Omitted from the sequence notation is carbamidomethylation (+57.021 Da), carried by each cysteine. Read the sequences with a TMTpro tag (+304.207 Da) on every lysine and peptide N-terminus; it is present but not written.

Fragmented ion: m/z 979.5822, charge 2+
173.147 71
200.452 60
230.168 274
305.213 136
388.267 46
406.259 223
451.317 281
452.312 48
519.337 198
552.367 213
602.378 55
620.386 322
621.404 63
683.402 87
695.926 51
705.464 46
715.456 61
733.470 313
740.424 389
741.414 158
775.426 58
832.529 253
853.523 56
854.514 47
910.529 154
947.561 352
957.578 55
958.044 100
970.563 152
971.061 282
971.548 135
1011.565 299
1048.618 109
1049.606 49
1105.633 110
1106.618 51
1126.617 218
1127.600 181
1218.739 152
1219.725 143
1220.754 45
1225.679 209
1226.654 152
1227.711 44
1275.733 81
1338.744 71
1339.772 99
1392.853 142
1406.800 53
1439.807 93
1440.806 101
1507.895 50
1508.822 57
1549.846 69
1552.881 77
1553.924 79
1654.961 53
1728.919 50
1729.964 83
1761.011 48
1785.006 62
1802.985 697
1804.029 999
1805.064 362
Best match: TLTIVDTGIGMTK (0.45) / TLTLVDTGIGMTK (0.45)
The I/L forms fit the peaks equally well.
Fragment matches, taking the likeliest candidate: 740.424 (y4), 947.561 (b6), 620.386 (b3), 733.470 (b4), 1011.565 (y7), 971.061 (precursor-NH3²⁺), 451.317 (y1), 832.529 (b5), 406.259 (b1), 1126.617 (y8), 552.367 (y2), 1225.679 (y9), 519.337 (b2), 910.529 (y6), 1218.739 (b9), 970.563 (precursor-H2O²⁺), 305.213 (whole tag), 1105.633 (b8), 1048.618 (b7), 1440.806 (y11 iso1), 1439.807 (y11), 683.402 (y3), 1275.733 (b10), 1552.881 (y12), 1338.744 (y10), 715.456 (b4-H2O), 853.523 (y5), 602.378 (b3-H2O), 1406.800 (b11)

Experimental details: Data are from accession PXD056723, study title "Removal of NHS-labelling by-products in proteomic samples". Species listed for the study: Homo sapiens and Bos taurus. The sample: strain: Expi293; material: cell line tryptic peptides; treatment: Tris quench. Proteolytic enzyme: trypsin. Fragment spectra were generated by HCD and measured on Orbitrap Ascend.